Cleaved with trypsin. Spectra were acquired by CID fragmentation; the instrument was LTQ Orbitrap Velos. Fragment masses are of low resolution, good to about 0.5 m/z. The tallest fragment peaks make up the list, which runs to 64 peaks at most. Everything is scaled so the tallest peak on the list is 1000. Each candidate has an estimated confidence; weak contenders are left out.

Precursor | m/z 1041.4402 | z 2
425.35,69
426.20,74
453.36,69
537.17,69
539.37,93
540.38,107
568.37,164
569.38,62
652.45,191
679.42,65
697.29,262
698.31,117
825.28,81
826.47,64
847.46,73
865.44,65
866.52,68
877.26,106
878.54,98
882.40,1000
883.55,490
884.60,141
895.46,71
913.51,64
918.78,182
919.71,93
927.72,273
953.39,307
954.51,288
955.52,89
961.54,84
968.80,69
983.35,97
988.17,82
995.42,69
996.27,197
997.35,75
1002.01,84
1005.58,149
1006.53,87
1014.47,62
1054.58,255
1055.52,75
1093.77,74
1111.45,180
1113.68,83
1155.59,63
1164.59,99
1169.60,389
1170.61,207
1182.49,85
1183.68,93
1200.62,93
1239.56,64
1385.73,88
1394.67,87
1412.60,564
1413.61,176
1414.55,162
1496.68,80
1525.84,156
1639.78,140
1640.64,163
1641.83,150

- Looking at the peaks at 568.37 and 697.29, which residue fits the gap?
  The gap comes to 128.92. The residue that fits is glutamate (E), residue mass 129.04.

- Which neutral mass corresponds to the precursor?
  2080.866 Da, found by subtracting 1.00728 from the m/z and multiplying the difference by 2.

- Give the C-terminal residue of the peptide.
  Arginine, symbol R.

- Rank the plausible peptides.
  1. EVTLNLY[+79.9663]DTAGQEDYDR (near certain)

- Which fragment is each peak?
    425.35 b4-H2O
  453.36 y3
  539.37 b5-H2O
  540.38 b5-NH3
  568.37 y4
  569.38 y4 isotope
  652.45 b6-H2O
  679.42 y5-H2O
  697.29 y5
  698.31 y5 isotope
  865.44 y7-NH3
  877.26 y14^2+
  882.40 y7
  883.55 y7 isotope
  895.46 b7-H2O
  913.51 b7
  927.72 y15^2+
  953.39 y8
  1054.58 y9
  1055.52 y9 isotope
  1169.60 y10
  1170.61 y10 isotope
  1183.68 b10-NH3
  1200.62 b10
  1239.56 b11-H2O
  1385.73 b12
  1394.67 y11-H2O
  1412.60 y11
  1413.61 y11 isotope
  1496.68 b13-H2O
  1525.84 y12
  1639.78 y13
  1640.64 y13 isotope

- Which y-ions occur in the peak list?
  y3, y4, y5, y7, y8, y9, y10, y11, y12, y13, y14 and y15.

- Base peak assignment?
  Peak at m/z 882.40, assigned y7: the last 7 residues (GQEDYDR), charge 1+.